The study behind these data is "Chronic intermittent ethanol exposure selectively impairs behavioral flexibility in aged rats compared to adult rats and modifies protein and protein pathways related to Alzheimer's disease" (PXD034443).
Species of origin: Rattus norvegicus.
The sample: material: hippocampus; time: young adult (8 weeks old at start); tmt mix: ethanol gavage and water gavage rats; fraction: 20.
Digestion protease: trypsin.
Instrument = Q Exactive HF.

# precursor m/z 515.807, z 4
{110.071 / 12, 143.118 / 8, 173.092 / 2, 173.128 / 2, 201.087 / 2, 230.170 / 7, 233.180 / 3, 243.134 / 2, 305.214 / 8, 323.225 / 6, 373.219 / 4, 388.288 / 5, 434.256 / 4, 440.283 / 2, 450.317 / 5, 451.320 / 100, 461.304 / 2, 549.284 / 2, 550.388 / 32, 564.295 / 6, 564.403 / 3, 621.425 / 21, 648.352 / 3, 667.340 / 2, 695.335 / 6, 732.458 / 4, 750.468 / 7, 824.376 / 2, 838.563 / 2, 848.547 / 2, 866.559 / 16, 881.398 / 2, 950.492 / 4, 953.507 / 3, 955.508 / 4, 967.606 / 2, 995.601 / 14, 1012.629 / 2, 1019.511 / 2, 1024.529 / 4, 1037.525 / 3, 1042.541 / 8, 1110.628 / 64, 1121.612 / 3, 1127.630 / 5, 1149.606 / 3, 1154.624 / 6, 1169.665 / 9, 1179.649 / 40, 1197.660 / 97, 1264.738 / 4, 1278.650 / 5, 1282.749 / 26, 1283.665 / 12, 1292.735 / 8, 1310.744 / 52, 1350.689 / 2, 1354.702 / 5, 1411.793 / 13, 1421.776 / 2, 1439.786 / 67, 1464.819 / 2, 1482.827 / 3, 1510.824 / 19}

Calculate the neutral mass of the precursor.
By the relation M = (m/z − 1.00728) × 4, M is 2059.199 Da.

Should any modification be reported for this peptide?
Yes, the following: a TMTpro tag on the N-terminus, a TMTpro tag on K2 and a TMTpro tag on K10.

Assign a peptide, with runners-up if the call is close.
[TMTpro]-EK[TMTpro]EDSLEAVK[TMTpro]
Reliability: firm
Alternatives: -

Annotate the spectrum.
451.32 [y1], 550.39 [y2], 621.43 [y3], 750.47 [y4], 434.26 [b1], 866.56 [b2], 995.60 [b3], 1110.63 [b4], 1197.66 [b5], 1310.74 [b6], 1439.79 [b7], 1510.82 [b8], 732.46 [y4-H2O], 848.55 [b2-H2O], 1179.65 [b5-H2O], 1292.74 [b6-H2O], 1421.78 [b7-H2O], 838.56 [a2], 967.61 [a3], 1169.67 [a5], 1282.75 [a6], 1411.79 [a7], 1482.83 [a8], 173.09 [int. EA-CO], 201.09 [int. EA], 243.13 [int. LE], 305.21 [whole tag]

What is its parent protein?
CAP-Gly domain-containing linker protein 1 (Clip1, Q9JK25), residues 693 to 702; the same sequence is also encoded elsewhere (other genes: 1).

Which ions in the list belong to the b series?
b1, b2, b3, b4, b5, b6, b7 and b8.

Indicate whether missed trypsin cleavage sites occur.
Total missed: 1 (after K2).

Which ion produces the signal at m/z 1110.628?
The peak at m/z 1110.628 is the ion b4, which here means the first 4 residues (EKED), charge 1+.